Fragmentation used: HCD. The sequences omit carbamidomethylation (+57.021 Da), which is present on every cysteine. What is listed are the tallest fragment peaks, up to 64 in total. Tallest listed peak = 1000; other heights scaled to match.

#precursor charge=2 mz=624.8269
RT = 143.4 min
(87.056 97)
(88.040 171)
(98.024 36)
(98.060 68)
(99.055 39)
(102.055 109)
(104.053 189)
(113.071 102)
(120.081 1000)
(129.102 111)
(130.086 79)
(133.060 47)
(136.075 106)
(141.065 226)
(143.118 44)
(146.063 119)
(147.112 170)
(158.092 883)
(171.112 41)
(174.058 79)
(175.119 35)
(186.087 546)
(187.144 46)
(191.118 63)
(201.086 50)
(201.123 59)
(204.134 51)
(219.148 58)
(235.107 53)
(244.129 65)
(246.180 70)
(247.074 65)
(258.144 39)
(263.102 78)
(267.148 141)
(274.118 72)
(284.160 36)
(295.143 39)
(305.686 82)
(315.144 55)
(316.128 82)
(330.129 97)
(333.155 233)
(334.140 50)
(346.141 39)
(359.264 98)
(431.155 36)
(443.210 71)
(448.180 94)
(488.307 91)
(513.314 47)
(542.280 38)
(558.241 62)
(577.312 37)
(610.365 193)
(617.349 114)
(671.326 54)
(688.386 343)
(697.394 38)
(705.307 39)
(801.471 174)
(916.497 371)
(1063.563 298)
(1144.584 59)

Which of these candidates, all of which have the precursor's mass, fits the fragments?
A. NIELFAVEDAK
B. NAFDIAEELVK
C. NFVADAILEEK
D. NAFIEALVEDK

NAFDIAEELVK, choice B. Matches (b and y ions) = 1 for A, 12 for B, 1 for C and 5 for D.

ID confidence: 99%
Fragment ions: 87.06 a1; 88.04 D immonium; 102.06 E immonium; 120.08 F immonium; 129.10 y1-H2O; 130.09 y1-NH3; 147.11 y1; 158.09 a2; 186.09 b2; 201.09 int AE; 235.11 int FD-CO; 246.18 y2; 263.10 int FD; 315.14 b3-H2O; 316.13 b3-NH3; 330.13 int AEE; 333.16 b3; 334.14 int AFD; 359.26 y3; 431.16 b4-NH3; 443.21 int IAEE; 448.18 b4; 488.31 y4; 617.35 y5; 688.39 y6; 801.47 y7; 916.50 y8; 1063.56 y9